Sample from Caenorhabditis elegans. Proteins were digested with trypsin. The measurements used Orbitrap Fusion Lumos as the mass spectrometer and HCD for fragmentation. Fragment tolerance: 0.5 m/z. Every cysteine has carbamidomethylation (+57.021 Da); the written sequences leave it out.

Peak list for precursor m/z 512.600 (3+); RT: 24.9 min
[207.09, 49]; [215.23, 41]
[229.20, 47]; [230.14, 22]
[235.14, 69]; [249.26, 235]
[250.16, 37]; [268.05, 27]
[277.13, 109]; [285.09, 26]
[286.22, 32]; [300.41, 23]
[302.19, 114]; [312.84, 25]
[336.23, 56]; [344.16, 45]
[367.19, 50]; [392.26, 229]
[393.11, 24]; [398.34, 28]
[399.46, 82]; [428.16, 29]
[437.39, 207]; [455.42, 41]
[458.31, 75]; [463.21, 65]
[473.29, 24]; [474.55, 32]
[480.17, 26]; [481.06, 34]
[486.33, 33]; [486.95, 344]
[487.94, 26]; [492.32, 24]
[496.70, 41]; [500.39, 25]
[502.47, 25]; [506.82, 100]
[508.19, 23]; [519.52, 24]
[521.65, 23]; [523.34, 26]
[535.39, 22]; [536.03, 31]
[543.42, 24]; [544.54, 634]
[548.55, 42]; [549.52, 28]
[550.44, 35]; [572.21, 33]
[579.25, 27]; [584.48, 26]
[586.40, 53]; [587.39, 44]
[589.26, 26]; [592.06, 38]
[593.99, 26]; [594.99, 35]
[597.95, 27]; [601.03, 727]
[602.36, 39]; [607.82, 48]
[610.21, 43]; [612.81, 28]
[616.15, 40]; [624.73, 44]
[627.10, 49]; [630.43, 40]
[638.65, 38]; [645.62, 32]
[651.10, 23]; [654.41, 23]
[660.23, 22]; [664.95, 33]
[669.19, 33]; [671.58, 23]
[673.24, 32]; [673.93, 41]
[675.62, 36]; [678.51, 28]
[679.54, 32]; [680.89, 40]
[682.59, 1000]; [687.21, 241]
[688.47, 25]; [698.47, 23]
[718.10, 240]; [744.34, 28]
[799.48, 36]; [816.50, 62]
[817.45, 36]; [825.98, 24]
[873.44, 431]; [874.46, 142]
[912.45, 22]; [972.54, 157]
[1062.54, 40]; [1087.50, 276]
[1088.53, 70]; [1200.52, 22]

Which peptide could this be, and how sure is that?
TAYLDVGETKRPW, probability 0.99

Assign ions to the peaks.
302.19: y2 | 336.23: b3 | 437.39: y7 2+ | 458.31: y3 | 486.95: y8 2+ | 506.82: parent-H2O 3+ | 544.54: y9 2+ | 586.40: y4 | 601.03: y10 2+ | 682.59: y11 2+ | 718.10: y12 2+ | 816.50: y6 | 817.45: y6 isotope | 873.44: y7 | 874.46: y7 isotope | 972.54: y8 | 1087.50: y9 | 1088.53: y9 isotope